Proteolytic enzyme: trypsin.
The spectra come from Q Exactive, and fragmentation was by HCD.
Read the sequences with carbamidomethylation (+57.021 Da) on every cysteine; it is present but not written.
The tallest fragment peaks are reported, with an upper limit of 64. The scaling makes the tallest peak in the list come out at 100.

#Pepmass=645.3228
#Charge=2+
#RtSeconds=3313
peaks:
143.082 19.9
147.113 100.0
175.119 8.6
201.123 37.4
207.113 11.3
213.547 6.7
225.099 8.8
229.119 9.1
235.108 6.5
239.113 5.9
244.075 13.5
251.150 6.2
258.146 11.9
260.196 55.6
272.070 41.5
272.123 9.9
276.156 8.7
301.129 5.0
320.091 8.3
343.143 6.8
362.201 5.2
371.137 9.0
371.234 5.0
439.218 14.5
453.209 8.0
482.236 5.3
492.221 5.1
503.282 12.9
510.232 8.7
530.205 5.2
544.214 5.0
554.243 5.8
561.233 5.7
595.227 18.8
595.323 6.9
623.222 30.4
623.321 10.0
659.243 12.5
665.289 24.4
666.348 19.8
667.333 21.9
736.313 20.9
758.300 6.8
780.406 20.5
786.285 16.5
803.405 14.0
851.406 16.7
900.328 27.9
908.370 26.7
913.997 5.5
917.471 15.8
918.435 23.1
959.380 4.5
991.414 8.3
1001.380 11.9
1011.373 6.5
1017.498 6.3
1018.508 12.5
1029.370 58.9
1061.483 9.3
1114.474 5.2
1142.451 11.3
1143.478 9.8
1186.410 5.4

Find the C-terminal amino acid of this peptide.
Lysine (K)

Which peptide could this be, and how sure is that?
AAETHLIDYEK
Conf.: 99%

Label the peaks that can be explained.
147.113	y1
667.333	y5
780.406	y6
143.082	b2
917.471	y7
439.218	y3
1018.508	y8
258.146	y2-18
623.321	b6
272.123	b3
276.156	y2
510.232	b5
595.323	a6
554.243	y4
482.236	a5
492.221	b5-18

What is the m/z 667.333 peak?
The ion observed at m/z 667.333 is y5. It represents the last 5 residues (IDYEK), charge 1+.